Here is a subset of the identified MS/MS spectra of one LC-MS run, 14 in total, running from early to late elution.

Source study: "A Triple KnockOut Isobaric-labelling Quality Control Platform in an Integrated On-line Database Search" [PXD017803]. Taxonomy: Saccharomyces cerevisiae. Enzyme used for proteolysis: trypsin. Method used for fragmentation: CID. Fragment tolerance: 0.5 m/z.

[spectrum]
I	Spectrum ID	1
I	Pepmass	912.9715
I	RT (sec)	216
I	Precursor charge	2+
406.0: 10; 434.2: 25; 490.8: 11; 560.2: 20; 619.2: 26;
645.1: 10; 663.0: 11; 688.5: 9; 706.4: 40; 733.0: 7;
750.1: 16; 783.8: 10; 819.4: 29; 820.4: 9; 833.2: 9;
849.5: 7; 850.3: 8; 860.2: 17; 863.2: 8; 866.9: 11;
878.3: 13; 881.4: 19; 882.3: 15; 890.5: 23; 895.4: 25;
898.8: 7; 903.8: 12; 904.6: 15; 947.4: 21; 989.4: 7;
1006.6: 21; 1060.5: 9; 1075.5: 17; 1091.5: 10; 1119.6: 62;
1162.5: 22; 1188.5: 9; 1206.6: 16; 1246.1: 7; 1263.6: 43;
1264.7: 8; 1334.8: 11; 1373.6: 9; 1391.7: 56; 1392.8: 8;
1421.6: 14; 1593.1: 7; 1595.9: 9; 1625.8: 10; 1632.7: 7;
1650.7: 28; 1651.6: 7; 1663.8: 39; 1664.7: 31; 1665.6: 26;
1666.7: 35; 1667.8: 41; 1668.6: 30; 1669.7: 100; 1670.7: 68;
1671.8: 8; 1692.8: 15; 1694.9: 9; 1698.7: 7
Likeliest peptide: (itraq8)-EQTSQQLSQSTQR
Estimated probability: 99%
Alternatives: none close
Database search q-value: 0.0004
Annotation: 1119.6 -> b7, 1391.7 -> y12, 1263.6 -> y11, 706.4 -> y6, 819.4 -> y7, 1650.7 -> b12, 619.2 -> y5, 434.2 -> b1, 1162.5 -> y10, 1006.6 -> b6, 947.4 -> y8, 1075.5 -> y9, 1206.6 -> b8, 1421.6 -> b10, 878.3 -> b5, 903.8 -> precursor-H2O^2, 1334.8 -> b9, 820.4 -> y7 M+1, 1373.6 -> y12-H2O, 1264.7 -> y11 M+1, 1392.8 -> y12 M+1, 1651.6 -> b12 M+1, 1632.7 -> b12-H2O, 989.4 -> b6-NH3

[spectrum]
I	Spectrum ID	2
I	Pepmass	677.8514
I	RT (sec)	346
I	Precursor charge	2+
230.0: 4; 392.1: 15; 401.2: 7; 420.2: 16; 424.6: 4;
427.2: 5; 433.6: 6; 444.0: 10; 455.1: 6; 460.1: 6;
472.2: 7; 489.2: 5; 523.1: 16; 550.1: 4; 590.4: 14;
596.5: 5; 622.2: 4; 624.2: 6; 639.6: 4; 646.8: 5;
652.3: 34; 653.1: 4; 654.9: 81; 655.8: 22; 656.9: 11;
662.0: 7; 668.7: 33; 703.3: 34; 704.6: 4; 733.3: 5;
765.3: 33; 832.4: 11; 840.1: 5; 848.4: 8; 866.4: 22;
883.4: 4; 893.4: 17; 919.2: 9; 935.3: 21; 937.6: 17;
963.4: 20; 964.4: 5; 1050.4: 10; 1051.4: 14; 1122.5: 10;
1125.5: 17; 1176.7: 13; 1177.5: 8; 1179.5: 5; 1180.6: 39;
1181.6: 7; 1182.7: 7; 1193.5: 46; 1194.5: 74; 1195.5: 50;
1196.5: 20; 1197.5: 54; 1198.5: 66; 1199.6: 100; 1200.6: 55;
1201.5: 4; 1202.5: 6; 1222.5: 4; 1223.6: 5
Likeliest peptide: (itraq8)-SMELTANER
Estimated probability: 99%
Alternatives: none close
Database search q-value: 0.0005
Annotation: 1180.6 -> b8, 652.3 -> b3, 703.3 -> y6, 668.7 -> precursor-H2O^2, 765.3 -> b4, 866.4 -> b5, 963.4 -> y8, 937.6 -> b6, 523.1 -> b2, 392.1 -> b1, 1051.4 -> b7, 832.4 -> y7, 848.4 -> b5-H2O, 401.2 -> y3-NH3, 472.2 -> y4-NH3, 1181.6 -> b8 M+1, 624.2 -> a3, 489.2 -> y4, 964.4 -> y8 M+1, 653.1 -> b3 M+1

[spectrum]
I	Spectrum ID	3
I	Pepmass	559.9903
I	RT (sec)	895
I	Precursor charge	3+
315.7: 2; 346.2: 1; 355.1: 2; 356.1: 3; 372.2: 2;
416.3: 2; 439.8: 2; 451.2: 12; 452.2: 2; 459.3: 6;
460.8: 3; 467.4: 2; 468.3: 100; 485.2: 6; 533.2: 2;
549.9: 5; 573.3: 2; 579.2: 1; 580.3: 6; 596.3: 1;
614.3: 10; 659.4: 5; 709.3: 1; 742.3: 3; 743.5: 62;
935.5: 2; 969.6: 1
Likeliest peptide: (itraq8)-EVPIPEEEK(itraq8)
Estimated probability: 99%
Alternatives: none close
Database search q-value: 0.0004
Annotation: 468.3 -> y5^2, 743.5 -> b4, 451.2 -> y1, 459.3 -> y5-H2O^2, 580.3 -> y2, 485.2 -> b6^2, 549.9 -> b7^2, 533.2 -> b2, 452.2 -> y1 M+1, 935.5 -> y5

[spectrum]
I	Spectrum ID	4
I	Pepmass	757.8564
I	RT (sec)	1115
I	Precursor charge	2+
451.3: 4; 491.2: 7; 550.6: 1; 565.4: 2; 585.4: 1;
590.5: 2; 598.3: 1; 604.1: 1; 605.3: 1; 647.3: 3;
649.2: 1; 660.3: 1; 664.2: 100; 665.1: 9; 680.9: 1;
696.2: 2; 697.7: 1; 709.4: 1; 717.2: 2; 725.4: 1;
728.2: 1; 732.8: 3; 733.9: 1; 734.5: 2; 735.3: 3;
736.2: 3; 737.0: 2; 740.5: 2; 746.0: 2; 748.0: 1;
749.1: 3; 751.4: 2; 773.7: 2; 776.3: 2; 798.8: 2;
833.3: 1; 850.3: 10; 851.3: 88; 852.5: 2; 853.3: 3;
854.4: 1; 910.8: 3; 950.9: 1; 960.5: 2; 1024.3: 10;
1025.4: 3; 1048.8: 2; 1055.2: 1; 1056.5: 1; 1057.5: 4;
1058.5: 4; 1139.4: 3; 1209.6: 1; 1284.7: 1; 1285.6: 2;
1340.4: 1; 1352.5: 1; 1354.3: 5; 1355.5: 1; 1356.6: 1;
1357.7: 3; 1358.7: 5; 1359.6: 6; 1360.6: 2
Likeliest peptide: (itraq8)-ADNMDPFNMR
Estimated probability: 99%
Alternatives: none close
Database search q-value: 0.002
Annotation: 664.2 -> y5, 851.3 -> b5, 1024.3 -> y8, 665.1 -> y5 M+1, 491.2 -> b2, 736.2 -> b4, 647.3 -> y5-NH3, 1025.4 -> y8 M+1, 1139.4 -> y9, 852.5 -> b5 M+1

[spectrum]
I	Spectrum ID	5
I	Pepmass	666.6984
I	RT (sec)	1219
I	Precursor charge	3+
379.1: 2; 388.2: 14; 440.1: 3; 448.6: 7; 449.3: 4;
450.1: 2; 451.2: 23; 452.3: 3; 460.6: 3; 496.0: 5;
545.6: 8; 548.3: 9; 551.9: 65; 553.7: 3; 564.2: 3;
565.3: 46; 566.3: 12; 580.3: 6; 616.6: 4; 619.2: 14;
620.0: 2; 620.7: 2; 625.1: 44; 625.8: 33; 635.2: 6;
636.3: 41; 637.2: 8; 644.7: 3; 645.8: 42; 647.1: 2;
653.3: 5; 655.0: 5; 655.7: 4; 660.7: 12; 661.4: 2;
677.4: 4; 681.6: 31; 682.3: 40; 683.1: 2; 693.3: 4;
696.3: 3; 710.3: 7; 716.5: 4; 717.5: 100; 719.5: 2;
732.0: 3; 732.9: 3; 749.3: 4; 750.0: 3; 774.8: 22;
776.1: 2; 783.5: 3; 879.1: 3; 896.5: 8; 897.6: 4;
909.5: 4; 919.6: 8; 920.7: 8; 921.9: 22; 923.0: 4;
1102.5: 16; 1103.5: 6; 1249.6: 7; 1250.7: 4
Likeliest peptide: (itraq8)-EQDPDNVFLANK(itraq8)
Estimated probability: 99%
Alternatives: none close
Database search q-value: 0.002
Annotation: 717.5 -> b10^2, 551.9 -> b7^2, 565.3 -> y2, 625.1 -> b8^2, 636.3 -> y3, 682.3 -> b9^2, 451.2 -> y1, 1102.5 -> b7, 566.3 -> y2 M+1, 660.7 -> precursor-H2O^3, 548.3 -> y2-NH3, 637.2 -> y3 M+1, 896.5 -> y5, 1249.6 -> b8, 1103.5 -> b7 M+1, 897.6 -> y5 M+1, 677.4 -> b3, 1250.7 -> b8 M+1, 452.3 -> y1 M+1

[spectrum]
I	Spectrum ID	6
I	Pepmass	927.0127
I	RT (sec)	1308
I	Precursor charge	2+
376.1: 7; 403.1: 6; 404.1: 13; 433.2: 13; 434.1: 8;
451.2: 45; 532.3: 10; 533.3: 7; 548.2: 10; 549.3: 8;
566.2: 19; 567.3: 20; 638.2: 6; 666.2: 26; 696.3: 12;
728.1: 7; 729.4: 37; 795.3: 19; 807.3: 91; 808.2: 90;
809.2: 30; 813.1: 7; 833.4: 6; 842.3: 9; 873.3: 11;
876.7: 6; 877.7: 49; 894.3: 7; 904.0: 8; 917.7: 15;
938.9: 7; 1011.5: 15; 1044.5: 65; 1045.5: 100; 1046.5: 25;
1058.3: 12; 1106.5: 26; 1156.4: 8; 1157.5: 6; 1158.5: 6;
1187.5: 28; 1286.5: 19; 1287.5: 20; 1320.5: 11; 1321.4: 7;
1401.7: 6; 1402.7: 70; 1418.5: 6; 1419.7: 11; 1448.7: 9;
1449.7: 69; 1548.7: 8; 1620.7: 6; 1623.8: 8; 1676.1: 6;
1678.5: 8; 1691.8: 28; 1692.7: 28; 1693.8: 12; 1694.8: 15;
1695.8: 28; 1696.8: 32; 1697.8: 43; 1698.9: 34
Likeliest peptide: (itraq8)-VYVEESIYDK(itraq8)
Estimated probability: 99%
Alternatives: none close
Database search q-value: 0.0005
Annotation: 1402.7 -> b9, 1449.7 -> y9, 451.2 -> y1, 729.4 -> y3, 1187.5 -> y7, 1106.5 -> b7-H2O, 666.2 -> b3, 1287.5 -> b8, 567.3 -> b2, 795.3 -> b4, 566.2 -> y2, 1286.5 -> y8, 1011.5 -> b6, 917.7 -> precursor-H2O^2, 404.1 -> b1, 433.2 -> y1-H2O, 1058.3 -> y6, 548.2 -> y2-H2O, 842.3 -> y4, 376.1 -> a1, 638.2 -> a3

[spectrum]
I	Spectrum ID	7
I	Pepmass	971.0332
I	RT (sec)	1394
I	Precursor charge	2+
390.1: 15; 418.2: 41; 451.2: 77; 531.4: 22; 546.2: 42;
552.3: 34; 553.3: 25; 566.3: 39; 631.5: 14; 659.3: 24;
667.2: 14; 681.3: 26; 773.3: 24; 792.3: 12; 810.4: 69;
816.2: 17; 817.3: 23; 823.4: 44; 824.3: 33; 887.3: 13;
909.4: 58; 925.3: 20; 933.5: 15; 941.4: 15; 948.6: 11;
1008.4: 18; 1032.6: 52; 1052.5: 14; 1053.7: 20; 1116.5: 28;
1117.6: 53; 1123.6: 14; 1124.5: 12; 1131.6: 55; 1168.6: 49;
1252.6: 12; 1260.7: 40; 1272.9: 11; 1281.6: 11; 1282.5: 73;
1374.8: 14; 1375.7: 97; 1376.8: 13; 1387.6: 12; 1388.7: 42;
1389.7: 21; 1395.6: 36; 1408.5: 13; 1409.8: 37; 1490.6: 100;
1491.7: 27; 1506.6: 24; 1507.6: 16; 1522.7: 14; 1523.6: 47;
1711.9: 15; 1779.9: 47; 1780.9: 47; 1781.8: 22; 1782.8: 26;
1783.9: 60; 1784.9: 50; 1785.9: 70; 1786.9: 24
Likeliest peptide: (itraq8)-LQINC(cam)VVEDDK(itraq8)
Estimated probability: 99%
Alternatives: none close
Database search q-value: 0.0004
Annotation: 1490.6 -> b10, 1375.7 -> b9, 451.2 -> y1, 1282.5 -> y8, 810.4 -> y4, 909.4 -> y5, 1131.6 -> b7, 1032.6 -> b6, 1168.6 -> y7, 1523.6 -> y10, 546.2 -> b2, 418.2 -> b1, 1260.7 -> b8, 566.3 -> y2, 1395.6 -> y9, 1491.7 -> b10 M+1, 681.3 -> y3, 773.3 -> b4, 659.3 -> b3, 1506.6 -> y10-NH3, 1008.4 -> y6, 1507.6 -> y10-NH3 M+1, 933.5 -> b5, 390.1 -> a1, 631.5 -> a3, 1376.8 -> b9 M+1, 792.3 -> y4-H2O

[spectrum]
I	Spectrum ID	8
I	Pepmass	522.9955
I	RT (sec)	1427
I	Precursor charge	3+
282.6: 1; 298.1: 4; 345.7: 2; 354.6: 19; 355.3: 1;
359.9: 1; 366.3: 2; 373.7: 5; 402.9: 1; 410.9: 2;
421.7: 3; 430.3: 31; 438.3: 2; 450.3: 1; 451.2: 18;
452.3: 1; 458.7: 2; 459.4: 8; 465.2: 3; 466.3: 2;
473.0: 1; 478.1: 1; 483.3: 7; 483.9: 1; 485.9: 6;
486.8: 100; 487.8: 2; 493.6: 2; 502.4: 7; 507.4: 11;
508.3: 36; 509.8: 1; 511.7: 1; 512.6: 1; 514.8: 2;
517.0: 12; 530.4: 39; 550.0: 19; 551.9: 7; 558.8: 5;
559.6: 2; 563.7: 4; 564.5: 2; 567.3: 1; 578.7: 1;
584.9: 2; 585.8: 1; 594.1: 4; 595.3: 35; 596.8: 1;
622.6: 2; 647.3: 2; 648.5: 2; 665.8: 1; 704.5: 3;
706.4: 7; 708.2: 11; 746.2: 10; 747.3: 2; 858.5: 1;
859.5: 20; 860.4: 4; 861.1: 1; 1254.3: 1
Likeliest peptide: (itraq8)-IDNVIISGK(itraq8)
Estimated probability: 99%
Alternatives: none close
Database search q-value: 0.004
Annotation: 486.8 -> b6^2, 530.4 -> b7^2, 508.3 -> y2, 595.3 -> y3, 430.3 -> b5^2, 859.5 -> b5, 354.6 -> y4^2, 550.0 -> b8-H2O^2, 451.2 -> y1, 517.0 -> precursor-H2O^3, 708.2 -> y4, 746.2 -> b4, 373.7 -> b4^2, 558.8 -> b8^2, 860.4 -> b5 M+1, 298.1 -> y3^2, 747.3 -> b4 M+1, 345.7 -> y4-H2O^2, 452.3 -> y1 M+1

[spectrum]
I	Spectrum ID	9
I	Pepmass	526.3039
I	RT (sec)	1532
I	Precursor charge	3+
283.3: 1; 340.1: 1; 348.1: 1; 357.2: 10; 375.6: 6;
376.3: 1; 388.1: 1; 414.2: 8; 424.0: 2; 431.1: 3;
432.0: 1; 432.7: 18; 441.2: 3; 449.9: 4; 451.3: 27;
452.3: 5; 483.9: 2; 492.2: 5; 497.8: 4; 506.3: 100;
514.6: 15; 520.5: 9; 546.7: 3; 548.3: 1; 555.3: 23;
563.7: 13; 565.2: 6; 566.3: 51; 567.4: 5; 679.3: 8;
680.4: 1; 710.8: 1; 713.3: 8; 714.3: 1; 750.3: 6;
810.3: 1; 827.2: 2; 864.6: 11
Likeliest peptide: (itraq8)-FLNANFDK(itraq8)
Estimated probability: 99%
Alternatives: none close
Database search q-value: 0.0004
Annotation: 506.3 -> b6^2, 566.3 -> y2, 451.3 -> y1, 432.7 -> b5^2, 563.7 -> b7^2 or y7^2, 864.6 -> b5, 357.2 -> y3^2, 520.5 -> precursor-H2O^3, 414.2 -> y4^2, 679.3 -> b3, 713.3 -> y3, 565.2 -> b2, 375.6 -> b4^2, 750.3 -> b4, 567.4 -> y2 M+1, 449.9 -> y5^2, 680.4 -> b3 M+1, 714.3 -> y3 M+1

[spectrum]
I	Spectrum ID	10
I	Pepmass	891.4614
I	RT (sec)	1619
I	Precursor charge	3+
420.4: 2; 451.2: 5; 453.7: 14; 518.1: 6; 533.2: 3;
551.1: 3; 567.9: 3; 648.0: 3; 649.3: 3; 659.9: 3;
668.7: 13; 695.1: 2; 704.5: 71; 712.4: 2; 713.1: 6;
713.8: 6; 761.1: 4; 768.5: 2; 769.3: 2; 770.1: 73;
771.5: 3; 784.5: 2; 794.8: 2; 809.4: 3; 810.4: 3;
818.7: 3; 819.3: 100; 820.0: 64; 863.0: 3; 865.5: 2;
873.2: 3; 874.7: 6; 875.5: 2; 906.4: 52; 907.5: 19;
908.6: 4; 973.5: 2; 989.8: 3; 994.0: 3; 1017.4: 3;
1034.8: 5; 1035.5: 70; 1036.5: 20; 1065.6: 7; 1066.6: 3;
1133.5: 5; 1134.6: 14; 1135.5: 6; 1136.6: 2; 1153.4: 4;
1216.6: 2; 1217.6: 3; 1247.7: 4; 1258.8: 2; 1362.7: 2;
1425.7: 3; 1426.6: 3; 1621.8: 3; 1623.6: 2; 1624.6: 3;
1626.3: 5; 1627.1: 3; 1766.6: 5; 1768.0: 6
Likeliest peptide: (itraq8)-FVC(cam)GPEASTTALVEPNEDK(itraq8)
Estimated probability: 99%
Alternatives: none close
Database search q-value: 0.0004
Annotation: 819.3 -> b13^2, 770.1 -> b12^2, 704.5 -> b11-H2O^2, 1035.5 -> y6, 906.4 -> y5, 1036.5 -> y6 M+1, 907.5 -> y5 M+1, 453.7 -> y5^2, 1134.6 -> y7, 668.7 -> b10-H2O^2, 1065.6 -> b7, 1135.5 -> y7 M+1, 451.2 -> y1, 1247.7 -> y8, 1425.7 -> b11, 1426.6 -> b11 M+1, 1066.6 -> b7 M+1, 809.4 -> y4, 1017.4 -> y6-H2O, 659.9 -> y9^2, 768.5 -> b4, 865.5 -> b5

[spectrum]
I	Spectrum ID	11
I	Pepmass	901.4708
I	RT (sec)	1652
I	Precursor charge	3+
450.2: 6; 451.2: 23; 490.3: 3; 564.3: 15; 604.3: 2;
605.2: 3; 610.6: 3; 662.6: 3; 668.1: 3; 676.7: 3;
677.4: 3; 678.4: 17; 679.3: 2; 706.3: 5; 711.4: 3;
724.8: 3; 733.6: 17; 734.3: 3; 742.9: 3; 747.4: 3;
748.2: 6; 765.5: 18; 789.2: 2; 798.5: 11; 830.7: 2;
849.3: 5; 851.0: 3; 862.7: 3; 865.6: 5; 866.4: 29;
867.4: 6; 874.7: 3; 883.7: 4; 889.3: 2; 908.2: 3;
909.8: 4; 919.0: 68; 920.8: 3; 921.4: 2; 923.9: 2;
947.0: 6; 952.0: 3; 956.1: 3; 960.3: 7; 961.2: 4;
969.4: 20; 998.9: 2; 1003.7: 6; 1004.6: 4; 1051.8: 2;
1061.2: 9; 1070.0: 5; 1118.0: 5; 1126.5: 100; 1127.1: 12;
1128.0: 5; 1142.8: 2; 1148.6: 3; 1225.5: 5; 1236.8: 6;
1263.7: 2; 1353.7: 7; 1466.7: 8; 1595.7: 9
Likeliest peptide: (itraq8)-TQATSDDSDQLEQITSNLK(itraq8)
Estimated probability: 99%
Alternatives: none close
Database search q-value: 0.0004
Annotation: 1126.5 -> b18^2, 919.0 -> b14^2, 866.4 -> y5, 451.2 -> y1, 969.4 -> b15^2, 765.5 -> y4, 678.4 -> y3, 733.6 -> b11^2, 564.3 -> y2, 798.5 -> b12^2, 1061.2 -> b17-H2O^2, 1595.7 -> b12, 1466.7 -> b11, 1353.7 -> b10, 1236.8 -> y8, 867.4 -> y5 M+1, 706.3 -> b4, 1070.0 -> b17^2, 1225.5 -> b9, 677.4 -> b10^2, 605.2 -> b3, 747.4 -> y4-H2O, 998.9 -> y15^2, 679.3 -> y3 M+1

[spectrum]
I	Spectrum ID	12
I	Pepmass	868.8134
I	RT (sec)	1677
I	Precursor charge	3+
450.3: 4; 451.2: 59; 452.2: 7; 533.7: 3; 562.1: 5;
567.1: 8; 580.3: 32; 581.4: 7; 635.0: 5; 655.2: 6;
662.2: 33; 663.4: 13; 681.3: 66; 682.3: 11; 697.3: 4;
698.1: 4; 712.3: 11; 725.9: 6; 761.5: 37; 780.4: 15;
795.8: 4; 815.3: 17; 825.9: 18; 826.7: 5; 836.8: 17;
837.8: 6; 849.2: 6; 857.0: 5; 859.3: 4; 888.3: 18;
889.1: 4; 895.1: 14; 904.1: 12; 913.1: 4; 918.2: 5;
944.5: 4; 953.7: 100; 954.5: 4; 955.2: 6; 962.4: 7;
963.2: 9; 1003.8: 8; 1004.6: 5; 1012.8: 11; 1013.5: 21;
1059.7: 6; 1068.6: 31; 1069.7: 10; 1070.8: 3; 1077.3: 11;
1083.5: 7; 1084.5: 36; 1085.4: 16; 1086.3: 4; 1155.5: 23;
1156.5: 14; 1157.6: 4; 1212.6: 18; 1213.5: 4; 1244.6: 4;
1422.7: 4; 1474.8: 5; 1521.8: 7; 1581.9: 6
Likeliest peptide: (itraq8)-EEVPEPVAGPIVESSVTEK(itraq8)
Estimated probability: 99%
Alternatives: none close
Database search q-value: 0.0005
Annotation: 953.7 -> b16-H2O^2, 681.3 -> y3, 451.2 -> y1, 761.5 -> b12^2, 1084.5 -> b7, 662.2 -> b3, 580.3 -> y2, 1068.6 -> b18-H2O^2, 1155.5 -> b8, 1013.5 -> b17^2, 888.3 -> b5, 1212.6 -> b9, 825.9 -> b13^2, 1085.4 -> b7 M+1, 780.4 -> y4, 1156.5 -> b8 M+1, 663.4 -> b3 M+1, 904.1 -> b15-H2O^2, 712.3 -> b11^2, 682.3 -> y3 M+1, 1077.3 -> b18^2 or y18-H2O^2, 963.2 -> y16-H2O^2, 1003.8 -> b17-H2O^2, 452.2 -> y1 M+1, 581.4 -> y2 M+1, 1521.8 -> b12, 962.4 -> b16^2, 1083.5 -> y7, 725.9 -> y11^2, 655.2 -> b10^2, 1213.5 -> b9 M+1, 1422.7 -> b11, 697.3 -> y10^2, 913.1 -> b15^2

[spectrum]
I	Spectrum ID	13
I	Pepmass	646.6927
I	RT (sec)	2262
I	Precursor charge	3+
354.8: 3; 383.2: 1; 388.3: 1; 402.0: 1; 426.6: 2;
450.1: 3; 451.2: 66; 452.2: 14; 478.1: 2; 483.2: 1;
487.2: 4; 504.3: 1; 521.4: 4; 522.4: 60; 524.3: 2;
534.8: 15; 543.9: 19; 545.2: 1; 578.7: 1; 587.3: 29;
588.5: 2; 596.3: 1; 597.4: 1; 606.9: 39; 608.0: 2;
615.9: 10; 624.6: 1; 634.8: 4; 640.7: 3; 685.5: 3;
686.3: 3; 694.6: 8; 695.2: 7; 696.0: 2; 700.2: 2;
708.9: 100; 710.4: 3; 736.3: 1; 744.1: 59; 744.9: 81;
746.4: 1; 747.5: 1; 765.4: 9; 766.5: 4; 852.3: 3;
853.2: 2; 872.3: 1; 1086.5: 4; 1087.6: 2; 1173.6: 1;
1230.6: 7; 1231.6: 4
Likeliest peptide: (itraq8)-GSFFETLSGWAK(itraq8)
Estimated probability: 99%
Alternatives: none close
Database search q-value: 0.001
Annotation: 708.9 -> b10^2, 451.2 -> y1, 522.4 -> y2, 744.1 -> b11^2, 606.9 -> b9-H2O^2, 587.3 -> b8^2, 543.9 -> b7^2, 534.8 -> b7-H2O^2, 452.2 -> y1 M+1, 615.9 -> b9^2, 765.4 -> y4, 1230.6 -> b9, 1231.6 -> b9 M+1, 487.2 -> b6^2, 1086.5 -> b7, 766.5 -> y4 M+1, 852.3 -> y5, 640.7 -> precursor-H2O^3, 354.8 -> y3^2, 853.2 -> y5 M+1, 1087.6 -> b7 M+1, 1173.6 -> b8

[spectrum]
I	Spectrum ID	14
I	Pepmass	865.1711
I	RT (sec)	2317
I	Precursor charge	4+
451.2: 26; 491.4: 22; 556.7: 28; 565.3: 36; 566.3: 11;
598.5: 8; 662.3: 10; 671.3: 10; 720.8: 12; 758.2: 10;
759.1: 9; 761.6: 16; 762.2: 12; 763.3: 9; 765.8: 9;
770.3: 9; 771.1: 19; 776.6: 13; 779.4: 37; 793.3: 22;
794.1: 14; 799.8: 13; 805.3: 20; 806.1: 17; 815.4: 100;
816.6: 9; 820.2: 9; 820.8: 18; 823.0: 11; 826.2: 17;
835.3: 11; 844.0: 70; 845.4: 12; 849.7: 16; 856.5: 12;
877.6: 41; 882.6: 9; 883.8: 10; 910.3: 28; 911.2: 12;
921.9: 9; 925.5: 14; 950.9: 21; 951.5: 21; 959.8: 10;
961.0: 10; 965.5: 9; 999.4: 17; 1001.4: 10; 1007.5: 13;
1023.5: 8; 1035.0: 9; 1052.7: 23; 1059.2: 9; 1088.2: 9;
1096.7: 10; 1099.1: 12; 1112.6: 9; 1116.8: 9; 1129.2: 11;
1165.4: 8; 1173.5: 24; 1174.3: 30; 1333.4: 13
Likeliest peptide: (itraq8)-MDLTSFLNDDTFGSSWAEEDVDLNK(itraq8)
Estimated probability: 99%
Alternatives: none close
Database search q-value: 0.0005
Annotation: 844.0 -> b12-H2O^2, 877.6 -> y13^2, 779.4 -> b11^2, 565.3 -> y2, 451.2 -> y1, 1173.5 -> y18^2, 793.3 -> y4, 950.9 -> y14^2, 999.4 -> b6, 794.1 -> y4 M+1, 1007.5 -> y6, 566.3 -> y2 M+1, 1001.4 -> y15^2, 1112.6 -> b7, 1116.8 -> y17^2, 1059.2 -> y16^2